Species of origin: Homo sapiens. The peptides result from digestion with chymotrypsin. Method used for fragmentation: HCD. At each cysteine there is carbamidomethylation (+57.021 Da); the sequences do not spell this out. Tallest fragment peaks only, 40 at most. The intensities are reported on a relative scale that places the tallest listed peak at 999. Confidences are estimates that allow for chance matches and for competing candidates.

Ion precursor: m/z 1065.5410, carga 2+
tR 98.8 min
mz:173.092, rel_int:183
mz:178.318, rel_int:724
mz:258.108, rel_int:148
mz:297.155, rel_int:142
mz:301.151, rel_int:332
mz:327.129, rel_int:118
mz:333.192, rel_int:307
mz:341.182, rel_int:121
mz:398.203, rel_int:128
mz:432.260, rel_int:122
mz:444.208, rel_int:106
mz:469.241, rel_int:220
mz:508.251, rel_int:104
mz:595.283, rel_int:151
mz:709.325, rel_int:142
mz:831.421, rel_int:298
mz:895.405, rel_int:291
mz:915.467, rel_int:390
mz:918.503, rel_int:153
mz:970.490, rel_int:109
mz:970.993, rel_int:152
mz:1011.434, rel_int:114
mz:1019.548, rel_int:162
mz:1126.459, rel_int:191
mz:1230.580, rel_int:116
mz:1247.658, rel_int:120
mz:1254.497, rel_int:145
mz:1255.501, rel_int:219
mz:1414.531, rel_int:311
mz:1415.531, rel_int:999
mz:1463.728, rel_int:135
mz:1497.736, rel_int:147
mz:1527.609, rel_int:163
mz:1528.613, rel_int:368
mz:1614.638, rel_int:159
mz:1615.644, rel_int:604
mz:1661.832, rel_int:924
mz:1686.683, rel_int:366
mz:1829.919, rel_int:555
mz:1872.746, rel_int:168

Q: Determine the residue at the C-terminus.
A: W = tryptophan.

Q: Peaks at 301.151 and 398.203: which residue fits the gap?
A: The residue matching the gap of 97.052 is proline (P), residue mass 97.053.

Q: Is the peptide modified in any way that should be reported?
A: No.

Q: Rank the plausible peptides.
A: TAQPAPTSEDLTSATNIVKW
Assignment confidence: firm, 99%

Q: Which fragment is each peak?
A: {"y15": 1661.832, "y17": 1829.919, "y17^2": 915.467, "b3": 301.151, "y2": 333.192, "y15^2": 831.421, "b5": 469.241, "b2": 173.092, "y9": 1019.548, "y8": 918.503, "y18-H2O^2 M+1": 970.993, "int. AQP": 297.155, "y13": 1463.728, "b4": 398.203, "y3": 432.260, "y11": 1247.658, "y18-H2O^2": 970.490}
Probably mixed in: SAVGEASICEDDWNSGERF, charge 2, m/z 1064.95; its peaks: b5 444.208, y4 508.251, y5 595.283, y6 709.325, y7 895.405, y10 1254.497, y11 1414.531, y12 1527.609, y13 1614.638